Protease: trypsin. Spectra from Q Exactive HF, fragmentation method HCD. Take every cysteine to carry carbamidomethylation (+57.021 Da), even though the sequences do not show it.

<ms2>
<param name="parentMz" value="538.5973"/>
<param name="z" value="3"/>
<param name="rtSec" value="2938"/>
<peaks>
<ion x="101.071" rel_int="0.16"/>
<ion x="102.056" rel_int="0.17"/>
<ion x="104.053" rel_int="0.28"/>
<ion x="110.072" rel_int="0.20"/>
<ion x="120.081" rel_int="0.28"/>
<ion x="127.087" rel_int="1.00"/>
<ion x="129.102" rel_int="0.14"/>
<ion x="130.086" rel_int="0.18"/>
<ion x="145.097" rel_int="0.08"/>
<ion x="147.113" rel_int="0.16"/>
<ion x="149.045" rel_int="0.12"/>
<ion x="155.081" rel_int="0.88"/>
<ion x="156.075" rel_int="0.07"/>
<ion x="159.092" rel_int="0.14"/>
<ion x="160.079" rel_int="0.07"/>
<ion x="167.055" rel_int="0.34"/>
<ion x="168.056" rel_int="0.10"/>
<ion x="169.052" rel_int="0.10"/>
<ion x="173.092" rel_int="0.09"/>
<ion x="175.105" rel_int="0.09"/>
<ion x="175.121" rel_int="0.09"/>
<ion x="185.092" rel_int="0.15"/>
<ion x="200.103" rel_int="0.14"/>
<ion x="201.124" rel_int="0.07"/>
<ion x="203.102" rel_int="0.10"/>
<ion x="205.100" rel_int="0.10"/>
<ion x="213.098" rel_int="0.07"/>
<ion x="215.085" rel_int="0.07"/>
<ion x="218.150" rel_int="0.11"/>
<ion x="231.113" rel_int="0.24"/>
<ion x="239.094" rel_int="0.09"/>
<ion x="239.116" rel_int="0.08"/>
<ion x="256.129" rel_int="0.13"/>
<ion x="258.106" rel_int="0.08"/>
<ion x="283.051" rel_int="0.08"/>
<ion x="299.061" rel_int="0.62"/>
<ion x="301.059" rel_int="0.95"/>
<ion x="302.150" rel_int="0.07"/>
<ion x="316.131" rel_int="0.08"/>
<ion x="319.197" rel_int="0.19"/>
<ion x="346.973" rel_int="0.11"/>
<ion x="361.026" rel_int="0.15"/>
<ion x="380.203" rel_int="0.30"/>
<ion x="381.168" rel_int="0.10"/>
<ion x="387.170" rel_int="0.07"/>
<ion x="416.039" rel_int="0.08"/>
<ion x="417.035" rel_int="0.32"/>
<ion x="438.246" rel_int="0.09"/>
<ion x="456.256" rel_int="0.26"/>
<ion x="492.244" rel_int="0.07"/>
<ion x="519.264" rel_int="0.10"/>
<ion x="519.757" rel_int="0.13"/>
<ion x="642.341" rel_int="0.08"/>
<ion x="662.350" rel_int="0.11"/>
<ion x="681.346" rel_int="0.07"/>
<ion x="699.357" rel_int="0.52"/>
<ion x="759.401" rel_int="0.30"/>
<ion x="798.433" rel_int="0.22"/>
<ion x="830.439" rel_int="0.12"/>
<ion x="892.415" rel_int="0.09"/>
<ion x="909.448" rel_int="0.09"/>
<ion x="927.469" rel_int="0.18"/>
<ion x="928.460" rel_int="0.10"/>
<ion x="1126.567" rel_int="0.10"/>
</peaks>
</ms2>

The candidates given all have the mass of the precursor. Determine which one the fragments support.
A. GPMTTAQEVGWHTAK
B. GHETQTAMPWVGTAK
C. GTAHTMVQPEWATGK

The peptide is GPMTTAQEVGWHTAK (A). Matched b and y ions: 11 for A, 3 for B and 1 for C.

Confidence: 99%
Marked peaks: imm. Q 101.071; imm. E 102.056; imm. M 104.053; imm. H 110.072; a2 127.087; y1-H2O 129.102; y1-NH3 130.086; int. TA-CO 145.097; y1 147.113; b2 155.081; imm. W 159.092; int. TA 173.092; int. TT-H2O 185.092; int. AQ 200.103; y2-NH3 201.124; int. TT 203.102; y2 218.150; y3 319.197; int. GWH 381.168; b4 387.170; y4-H2O 438.246; y4 456.256; y9-H2O^2 519.264; y9-NH3^2 519.757; y5 642.341; y6-H2O 681.346; y6 699.357; y7 798.433; y8 927.469; y10 1126.567